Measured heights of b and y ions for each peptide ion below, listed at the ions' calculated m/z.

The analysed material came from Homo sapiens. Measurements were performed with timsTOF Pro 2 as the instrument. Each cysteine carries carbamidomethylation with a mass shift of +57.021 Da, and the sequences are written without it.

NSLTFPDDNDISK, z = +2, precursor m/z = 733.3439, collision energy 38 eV
315.166 268 b3+
416.214 999 b4+
462.256 451 y4+
576.299 792 y5+
691.326 731 y6+
903.405 134 y8+
1050.474 451 y9+
1151.521 609 y10+

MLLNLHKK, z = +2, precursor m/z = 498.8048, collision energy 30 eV
275.208 157 y2+
358.216 212 b3+
412.267 999 y3+
525.351 75 y4+
585.343 68 b5+
639.394 68 y5+
752.478 855 y6+
850.497 301 b7+
865.562 75 y7+

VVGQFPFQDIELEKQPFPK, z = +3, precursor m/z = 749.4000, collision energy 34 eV
384.224 999 b4+
488.287 500 y4+
493.787 647 y8++
531.293 624 b5+
614.850 307 y10++
736.393 386 y12++
744.440 250 y6+
809.927 307 y13++
858.454 590 y14++
931.988 148 y15++
1024.528 534 y17++
1074.062 795 y18++
1228.694 500 y10+
1471.779 352 y12+

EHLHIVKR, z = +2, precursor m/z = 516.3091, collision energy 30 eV
267.109 259 b2+
380.193 346 b3+
402.282 903 y3+
515.366 980 y4+
517.252 230 b4+
652.425 999 y5+
765.509 720 y6+

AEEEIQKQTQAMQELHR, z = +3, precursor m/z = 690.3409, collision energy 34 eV
201.087 829 b2+
312.178 290 y2+
330.130 829 b3+
407.205 539 y6++
425.262 210 y3+
442.724 729 y7++
459.172 729 b4+
529.262 549 b9++
554.305 529 y4+
557.277 639 y9++
572.256 490 b5+
593.291 809 b10++
628.810 100 b11++
682.363 669 y5+
685.354 110 y11++
700.315 290 b6+
749.383 999 y12++
805.925 320 y13++
813.404 450 y6+
870.447 410 y14++
884.441 589 y7+
934.968 400 y15++
956.468 539 b8+
1012.499 529 y8+
1113.547 589 y9+
1241.606 140 y10+

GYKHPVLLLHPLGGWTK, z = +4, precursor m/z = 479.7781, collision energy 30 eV
248.160 451 y2+
448.243 999 y8++
486.246 838 b4+
548.283 338 y5+
661.367 177 y6+
758.420 612 y7+

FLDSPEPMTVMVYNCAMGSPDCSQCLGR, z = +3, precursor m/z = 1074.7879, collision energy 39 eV
232.140 310 y2+
463.219 368 b4+
505.255 333 y4+
546.732 907 y9++
590.248 574 y10++
618.758 643 y11++
684.279 425 y12++
689.314 321 b6+
719.797 126 y13++
720.346 448 y6+
880.376 678 y7+
938.366 586 y16++
1018.455 482 b9+
1053.420 505 y18++
1092.456 287 y9+
1117.523 999 b10+
1236.510 287 y11+
1248.564 264 b11+
1267.525 115 y22++
1347.632 425 b12+
1367.550 115 y12+
1438.587 138 y13+
1510.696 115 b13+
1598.618 241 y14+

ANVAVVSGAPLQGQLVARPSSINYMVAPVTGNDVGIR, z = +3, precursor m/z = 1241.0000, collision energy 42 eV
444.293 628 y4+
554.330 585 b6+
769.420 342 b9+
995.507 999 y19++
1027.553 157 y10+
1098.590 143 y11+
1158.610 157 y22++
1312.205 642 b26++
1347.723 185 b27++
1476.790 371 y28++
1540.819 171 y30++
1633.869 485 y32++
1683.404 157 y33++